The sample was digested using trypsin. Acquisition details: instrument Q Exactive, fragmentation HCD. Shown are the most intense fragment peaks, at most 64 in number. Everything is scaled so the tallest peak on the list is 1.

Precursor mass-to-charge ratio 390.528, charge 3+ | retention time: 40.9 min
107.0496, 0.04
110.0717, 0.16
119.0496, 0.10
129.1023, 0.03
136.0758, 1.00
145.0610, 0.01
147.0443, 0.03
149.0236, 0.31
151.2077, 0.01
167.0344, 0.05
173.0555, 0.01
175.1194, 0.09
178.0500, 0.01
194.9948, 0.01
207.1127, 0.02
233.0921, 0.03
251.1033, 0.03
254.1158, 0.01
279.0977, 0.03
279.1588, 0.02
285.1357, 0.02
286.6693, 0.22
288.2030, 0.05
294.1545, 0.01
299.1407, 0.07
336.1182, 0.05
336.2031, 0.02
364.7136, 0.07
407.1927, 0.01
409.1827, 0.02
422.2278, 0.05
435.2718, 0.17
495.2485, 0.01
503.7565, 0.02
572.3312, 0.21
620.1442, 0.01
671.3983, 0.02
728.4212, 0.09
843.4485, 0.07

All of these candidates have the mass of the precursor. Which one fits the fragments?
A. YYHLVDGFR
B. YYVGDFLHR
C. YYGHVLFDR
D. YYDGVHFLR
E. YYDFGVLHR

D.

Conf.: near certain
Identified fragments:
imm. H: 110.07
imm. Y: 136.08
int(DG-CO): 145.06
int(DG): 173.06
y1: 175.12
int(YD-CO): 251.10
int(YD): 279.10
int(HF): 285.14
y4 2+: 286.67
y2: 288.20
int(GVH): 294.15
a2: 299.14
int(YDG): 336.12
y5 2+: 336.20
y6 2+: 364.71
int(DGVH): 409.18
y7 2+: 422.23
y3: 435.27
y8-NH3 2+: 495.25
y8 2+: 503.76
y4: 572.33
y5: 671.40
y6: 728.42
y7: 843.45